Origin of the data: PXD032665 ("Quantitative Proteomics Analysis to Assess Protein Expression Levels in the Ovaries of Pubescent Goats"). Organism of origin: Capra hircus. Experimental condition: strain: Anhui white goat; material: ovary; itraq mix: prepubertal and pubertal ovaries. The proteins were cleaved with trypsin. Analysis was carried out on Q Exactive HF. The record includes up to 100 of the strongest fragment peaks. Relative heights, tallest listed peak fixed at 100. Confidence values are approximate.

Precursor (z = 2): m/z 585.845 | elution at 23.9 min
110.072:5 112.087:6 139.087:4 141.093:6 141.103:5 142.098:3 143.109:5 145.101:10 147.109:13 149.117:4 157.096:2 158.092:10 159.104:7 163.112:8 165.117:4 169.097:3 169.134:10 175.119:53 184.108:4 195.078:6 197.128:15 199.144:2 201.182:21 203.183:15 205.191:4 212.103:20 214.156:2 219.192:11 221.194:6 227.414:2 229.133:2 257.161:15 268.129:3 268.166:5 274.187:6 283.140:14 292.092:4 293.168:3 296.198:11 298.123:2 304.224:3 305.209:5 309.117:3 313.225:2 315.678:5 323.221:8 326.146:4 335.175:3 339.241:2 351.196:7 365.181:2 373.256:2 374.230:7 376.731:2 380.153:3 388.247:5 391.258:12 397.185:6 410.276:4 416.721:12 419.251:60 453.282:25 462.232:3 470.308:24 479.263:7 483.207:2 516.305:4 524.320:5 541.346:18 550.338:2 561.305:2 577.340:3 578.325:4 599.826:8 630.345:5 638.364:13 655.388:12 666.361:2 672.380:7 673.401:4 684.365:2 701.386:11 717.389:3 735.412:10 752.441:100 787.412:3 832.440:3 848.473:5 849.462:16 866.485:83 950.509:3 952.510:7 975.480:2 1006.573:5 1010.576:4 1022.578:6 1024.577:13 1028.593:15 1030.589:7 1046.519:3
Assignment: (+304.21)-NPNAPVVR
Confidence in the match: 99%
Calculated mass: 1169.6824 Da
Bonds covered: 7 of 7
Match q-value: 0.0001
Marked peaks:
112.087  immonium R-17
141.103  int(AP-28)
158.092  y1-17
169.097  int(AP)
169.134  int(PV-28)
175.119  y1
184.108  int(PN-28)
197.128  int(PV)
199.144  int(VV)
212.103  int(PN)
257.161  y2-17
268.166  int(APV)
274.187  y2
283.140  int(PNA)
296.198  int(PVV)
373.256  y3
391.258  a1
419.251  b1
453.282  y4-17
470.308  y4
479.263  int(PNAPV)
516.305  b2
524.320  y5-17
541.346  y5
577.340  parent-17^2
578.325  int(PNAPVV)
630.345  b3
638.364  y6-17
655.388  y6
684.365  b4-17
701.386  b4
735.412  y7-17
752.441  y7